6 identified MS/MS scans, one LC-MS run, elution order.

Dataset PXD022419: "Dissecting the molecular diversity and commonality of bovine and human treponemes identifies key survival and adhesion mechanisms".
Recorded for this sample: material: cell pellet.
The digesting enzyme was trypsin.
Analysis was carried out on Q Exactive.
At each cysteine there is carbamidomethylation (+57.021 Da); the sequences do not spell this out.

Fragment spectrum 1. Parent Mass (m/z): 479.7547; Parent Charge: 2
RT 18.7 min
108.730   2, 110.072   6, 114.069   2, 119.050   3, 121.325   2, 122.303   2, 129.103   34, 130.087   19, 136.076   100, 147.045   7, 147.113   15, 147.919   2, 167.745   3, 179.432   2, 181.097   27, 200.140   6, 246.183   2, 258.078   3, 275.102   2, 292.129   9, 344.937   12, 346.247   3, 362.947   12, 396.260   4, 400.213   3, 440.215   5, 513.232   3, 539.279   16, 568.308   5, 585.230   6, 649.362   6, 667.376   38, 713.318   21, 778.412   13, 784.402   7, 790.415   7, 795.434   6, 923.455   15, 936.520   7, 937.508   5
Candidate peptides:
1) YQVGDKVK with a sodium ion in place of a proton (+21.982 Da) (unlocalised) - 90%
Neutral mass: 957.495 Da
Identified fragments: y1-H2O 129.103 | y1-NH3 130.087 | imm(Y) 136.076 | y1 147.113 | y2 246.183 | b2-NH3 275.102 | b2 292.129 | y5 568.308 | b5 585.230 | y6-H2O 649.362 | y6 667.376 | b6 713.318 | y7-NH3 778.412 | y7 795.434

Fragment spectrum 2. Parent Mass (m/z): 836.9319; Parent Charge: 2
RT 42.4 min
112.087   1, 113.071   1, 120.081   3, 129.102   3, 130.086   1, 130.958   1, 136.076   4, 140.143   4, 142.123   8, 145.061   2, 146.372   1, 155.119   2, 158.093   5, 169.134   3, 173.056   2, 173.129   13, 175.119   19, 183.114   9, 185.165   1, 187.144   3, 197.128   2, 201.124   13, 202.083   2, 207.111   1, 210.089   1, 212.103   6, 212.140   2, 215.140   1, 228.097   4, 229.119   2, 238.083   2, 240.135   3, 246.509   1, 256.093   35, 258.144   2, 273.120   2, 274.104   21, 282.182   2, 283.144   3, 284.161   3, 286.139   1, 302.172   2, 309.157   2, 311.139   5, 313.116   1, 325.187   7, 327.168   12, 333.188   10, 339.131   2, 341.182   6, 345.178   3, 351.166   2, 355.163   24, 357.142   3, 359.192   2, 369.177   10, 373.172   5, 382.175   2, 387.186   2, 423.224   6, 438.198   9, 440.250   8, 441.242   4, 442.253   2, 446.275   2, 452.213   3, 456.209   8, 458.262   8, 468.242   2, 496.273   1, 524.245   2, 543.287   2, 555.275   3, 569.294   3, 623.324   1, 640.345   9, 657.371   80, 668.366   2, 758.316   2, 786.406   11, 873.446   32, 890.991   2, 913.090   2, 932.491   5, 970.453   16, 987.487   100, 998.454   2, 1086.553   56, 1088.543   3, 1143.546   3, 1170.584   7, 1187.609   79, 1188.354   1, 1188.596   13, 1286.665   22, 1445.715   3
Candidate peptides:
1) LN[+0.9840]GTVTVNSEPNLGTR - 99%
Elemental formula: C69H117N21O27; Explained intensity: 71%; Bonds covered: 12 of 15; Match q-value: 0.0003; Neutral mass: 1671.849 Da; Order not fixed by the main ion series: L1-N2, P11-N12, G14-T15
Identified fragments: imm(R-NH3) 112.087 | N[+0.9840]G-CO internal 145.061 | y1-NH3 158.093 | N[+0.9840]G internal 173.056 | y1 175.119 | a2 201.124 | NS internal 202.083 | PN internal 212.103 | b2 229.119 | N[+0.9840]GT-H2O internal 256.093 | a3 258.144 | N[+0.9840]GT internal 274.104 | TVT-H2O internal 284.161 | b3 286.139 | TVT internal 302.172 | PNL internal 325.187 | y3 333.188 | a4 359.192 | b4-H2O 369.177 | N[+0.9840]GTV internal 373.172 | b4 387.186 | y4 446.275 | b5-H2O 468.242 | y5-NH3 543.287 | b6-H2O 569.294 | y6-NH3 640.345 | y6 657.371 | b7-H2O 668.366 | y7 786.406 | y8 873.446 | y9-NH3 970.453 | y9 987.487 | y10 1086.553 | y11-NH3 1170.584 | y11 1187.609 | y12 1286.665

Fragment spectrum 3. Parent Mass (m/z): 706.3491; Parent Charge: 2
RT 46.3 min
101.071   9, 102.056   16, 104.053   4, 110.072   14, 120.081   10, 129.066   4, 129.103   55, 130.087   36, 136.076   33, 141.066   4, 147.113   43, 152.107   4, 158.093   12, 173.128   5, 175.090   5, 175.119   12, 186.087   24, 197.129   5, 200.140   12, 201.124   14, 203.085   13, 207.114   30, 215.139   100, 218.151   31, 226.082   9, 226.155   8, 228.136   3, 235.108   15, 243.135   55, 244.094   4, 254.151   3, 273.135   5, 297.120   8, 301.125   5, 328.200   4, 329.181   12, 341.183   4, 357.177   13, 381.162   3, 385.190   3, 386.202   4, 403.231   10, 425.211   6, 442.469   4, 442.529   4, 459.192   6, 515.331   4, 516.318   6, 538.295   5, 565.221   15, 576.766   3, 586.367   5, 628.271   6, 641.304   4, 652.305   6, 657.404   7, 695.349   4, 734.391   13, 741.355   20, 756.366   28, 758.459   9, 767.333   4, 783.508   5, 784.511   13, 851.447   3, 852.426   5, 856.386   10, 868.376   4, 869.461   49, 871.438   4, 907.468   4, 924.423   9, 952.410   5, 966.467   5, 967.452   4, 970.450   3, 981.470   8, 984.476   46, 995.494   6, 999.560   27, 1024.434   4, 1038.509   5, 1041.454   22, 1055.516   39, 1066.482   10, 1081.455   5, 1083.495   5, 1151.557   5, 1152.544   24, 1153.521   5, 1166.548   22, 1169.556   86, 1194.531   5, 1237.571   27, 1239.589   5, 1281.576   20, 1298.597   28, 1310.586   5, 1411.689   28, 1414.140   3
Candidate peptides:
1) LENADISMLGQAK and a sodium ion in place of a proton (+21.982 Da), position not fixed by the fragments - 90%
Neutral mass: 1410.684 Da
Identified fragments: imm(Q) 101.071 | imm(E) 102.056 | imm(M) 104.053 | y1-H2O 129.103 | y1-NH3 130.087 | y1 147.113 | NA-CO internal 158.093 | NA internal 186.087 | y2-H2O 200.140 | y2-NH3 201.124 | a2 215.139 | y2 218.151 | EN-H2O internal 226.082 | b2 243.135 | EN internal 244.094 | y3-H2O 328.200 | a3 329.181 | b3 357.177 | y4-NH3 386.202 | y4 403.231 | y5 516.318 | b5 565.221 | y11-NH3^2 576.766 | y7 734.391 | y9-H2O 966.467 | y9-NH3 967.452 | y9 984.476 | y10-NH3 1038.509 | y10 1055.516 | b10 1066.482 | y11-H2O 1151.557 | y11-NH3 1152.544 | a11 1166.548 | y11 1169.556 | b11 1194.531 | y12-NH3 1281.576 | y12 1298.597 | precursor 1411.689

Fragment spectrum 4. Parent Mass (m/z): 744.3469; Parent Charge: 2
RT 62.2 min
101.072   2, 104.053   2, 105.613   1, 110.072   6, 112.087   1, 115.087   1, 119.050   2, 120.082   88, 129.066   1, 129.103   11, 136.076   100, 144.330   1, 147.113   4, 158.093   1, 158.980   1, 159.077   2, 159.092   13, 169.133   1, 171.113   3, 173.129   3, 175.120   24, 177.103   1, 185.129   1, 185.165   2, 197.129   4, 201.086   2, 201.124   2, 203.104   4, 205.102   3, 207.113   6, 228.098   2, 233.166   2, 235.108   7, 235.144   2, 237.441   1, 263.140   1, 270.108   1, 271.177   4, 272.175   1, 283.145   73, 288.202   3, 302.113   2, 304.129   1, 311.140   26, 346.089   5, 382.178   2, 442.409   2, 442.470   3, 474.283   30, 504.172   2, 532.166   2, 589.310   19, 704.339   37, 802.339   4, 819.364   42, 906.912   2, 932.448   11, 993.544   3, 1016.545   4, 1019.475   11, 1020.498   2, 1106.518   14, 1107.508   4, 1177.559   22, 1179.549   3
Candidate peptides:
1) FYASSIN[+0.9840]DDWLR - 99%
Elemental formula: C68H94N16O22; Explained intensity: 86%; Bonds covered: 10 of 11; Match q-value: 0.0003; Neutral mass: 1486.679 Da; Order not fixed by the main ion series: F1-Y2
Identified fragments: imm(R-NH3) 112.087 | imm(F) 120.082 | imm(Y) 136.076 | y1-NH3 158.093 | AS internal 159.077 | imm(W) 159.092 | SI-CO internal 173.129 | y1 175.120 | SI internal 201.124 | YA-CO internal 207.113 | YA internal 235.108 | y2-NH3 271.177 | a2 283.145 | y2 288.202 | DW internal 302.113 | b2 311.140 | N[+0.9840]DD internal 346.089 | b3 382.178 | y3 474.283 | N[+0.9840]DDW internal 532.166 | y4 589.310 | y5 704.339 | y6-NH3 802.339 | y6 819.364 | y7 932.448 | y8 1019.475 | y9 1106.518 | y10 1177.559

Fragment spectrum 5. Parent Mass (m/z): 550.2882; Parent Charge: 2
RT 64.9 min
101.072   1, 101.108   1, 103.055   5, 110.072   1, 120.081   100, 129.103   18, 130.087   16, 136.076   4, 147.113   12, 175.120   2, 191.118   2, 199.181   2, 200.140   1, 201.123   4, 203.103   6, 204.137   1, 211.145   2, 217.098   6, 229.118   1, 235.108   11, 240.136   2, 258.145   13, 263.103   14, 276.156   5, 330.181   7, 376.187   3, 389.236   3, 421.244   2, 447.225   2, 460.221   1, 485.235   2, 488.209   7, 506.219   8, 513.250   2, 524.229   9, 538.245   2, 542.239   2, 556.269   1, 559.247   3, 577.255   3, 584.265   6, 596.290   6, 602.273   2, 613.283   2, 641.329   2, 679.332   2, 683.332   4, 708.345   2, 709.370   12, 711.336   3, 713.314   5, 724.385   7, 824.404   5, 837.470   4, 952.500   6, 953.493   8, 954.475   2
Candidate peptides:
1) FDILAEIEK with a sodium ion in place of a proton (+21.982 Da) (unlocalised) - 90%
Neutral mass: 1098.562 Da
Identified fragments: imm(K) 101.108 | imm(F) 120.081 | y1-H2O 129.103 | y1-NH3 130.087 | y1 147.113 | DI-CO internal 201.123 | DI internal 229.118 | a2 235.108 | y2-H2O 258.145 | b2 263.103 | y2 276.156 | b3 376.187 | y3 389.236 | b6 711.336 | y6 724.385 | y7 837.470 | y8 952.500

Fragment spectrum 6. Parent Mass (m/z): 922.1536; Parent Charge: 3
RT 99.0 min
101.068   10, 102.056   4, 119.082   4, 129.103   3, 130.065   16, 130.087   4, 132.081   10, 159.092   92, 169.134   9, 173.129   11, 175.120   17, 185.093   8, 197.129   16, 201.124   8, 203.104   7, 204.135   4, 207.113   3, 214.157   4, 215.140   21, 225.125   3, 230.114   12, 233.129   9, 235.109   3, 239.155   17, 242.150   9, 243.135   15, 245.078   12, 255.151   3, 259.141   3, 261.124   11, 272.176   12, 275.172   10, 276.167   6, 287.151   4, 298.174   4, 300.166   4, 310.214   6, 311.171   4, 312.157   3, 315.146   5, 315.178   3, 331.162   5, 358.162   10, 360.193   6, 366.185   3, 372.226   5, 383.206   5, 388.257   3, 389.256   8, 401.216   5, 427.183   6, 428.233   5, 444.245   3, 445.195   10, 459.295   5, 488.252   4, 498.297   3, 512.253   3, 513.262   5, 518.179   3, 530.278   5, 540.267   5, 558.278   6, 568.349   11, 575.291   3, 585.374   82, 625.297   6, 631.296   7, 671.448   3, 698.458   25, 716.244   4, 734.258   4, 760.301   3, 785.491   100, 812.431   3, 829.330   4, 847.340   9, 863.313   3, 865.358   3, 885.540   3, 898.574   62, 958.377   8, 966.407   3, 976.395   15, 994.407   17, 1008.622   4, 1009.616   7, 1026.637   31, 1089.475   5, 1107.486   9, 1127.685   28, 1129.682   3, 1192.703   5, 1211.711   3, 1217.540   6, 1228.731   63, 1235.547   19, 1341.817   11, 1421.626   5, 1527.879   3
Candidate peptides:
1) LEGTEDDSFIQWITTQLSLPVLTR as its M+2 isotope - 99%
Elemental formula: C124H196N30O41; Explained intensity: 76%; Bonds covered: 17 of 23; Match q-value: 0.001; Neutral mass: 2763.439 Da (M+2 peak); Order not fixed by the main ion series: L1-E2, G3-D7, P20-V21
Identified fragments: imm(E) 102.056 | imm(W) 159.092 | PV-CO internal 169.134 | LS-CO internal 173.129 | y1 175.120 | TT-H2O internal 185.093 | PV internal 197.129 | LS internal 201.124 | TT internal 203.104 | SF-CO internal 207.113 | IQ-CO internal 214.157 | a2 215.140 | b2-H2O 225.125 | TQ internal 230.114 | SF internal 235.109 | IQ internal 242.150 | b2 243.135 | ED internal 245.078 | y2-NH3 259.141 | y2 276.167 | QW-CO internal 287.151 | LPV internal 310.214 | QW internal 315.146 | TTQ internal 331.162 | y3-NH3 372.226 | y3 389.256 | IQW internal 428.233 | ITTQ internal 444.245 | y5-NH3 568.349 | y5 585.374 | y6 698.458 | b7 760.301 | y7 785.491 | b8-H2O 829.330 | b8 847.340 | y8 898.574 | a9 966.407 | b9-H2O 976.395 | b9 994.407 | y9-H2O 1008.622 | y9-NH3 1009.616 | y9 1026.637 | b10-H2O 1089.475 | b10 1107.486 | y10 1127.685 | y11-NH3 1211.711 | b11-H2O 1217.540 | y11 1228.731 | b11 1235.547 | y12 1341.817 | b12 1421.626 | y13 1527.879